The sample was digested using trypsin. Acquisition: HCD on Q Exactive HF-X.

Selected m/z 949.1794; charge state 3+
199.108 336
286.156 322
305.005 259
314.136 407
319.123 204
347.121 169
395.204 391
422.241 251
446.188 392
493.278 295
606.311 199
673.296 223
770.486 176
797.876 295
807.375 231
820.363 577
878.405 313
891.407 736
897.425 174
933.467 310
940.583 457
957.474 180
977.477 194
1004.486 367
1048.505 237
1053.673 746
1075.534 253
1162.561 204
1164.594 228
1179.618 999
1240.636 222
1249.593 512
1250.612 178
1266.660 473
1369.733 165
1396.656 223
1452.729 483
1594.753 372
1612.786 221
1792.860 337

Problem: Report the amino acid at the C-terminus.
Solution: R, that is, arginine.

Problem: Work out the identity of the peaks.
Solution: b11 (1053.67) | y7 (891.41) | y6 (820.36) | y11 (1249.59) | b10 (940.58) | y3 (395.20) | y14 (1594.75) | y8 (1004.49) | y16 (1792.86) | int PT (199.11) | y14^2+ (797.88) | y9 (1075.53) | y5 (673.30) | y12 (1396.66) | y10 (1162.56) | b8 (770.49)

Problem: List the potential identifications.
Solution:
1) KVVATAVTLGIPTPTFSSALAFYDGYR (almost certain, 99%)

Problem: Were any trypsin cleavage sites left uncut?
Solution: Number missed: 1, directly after K1.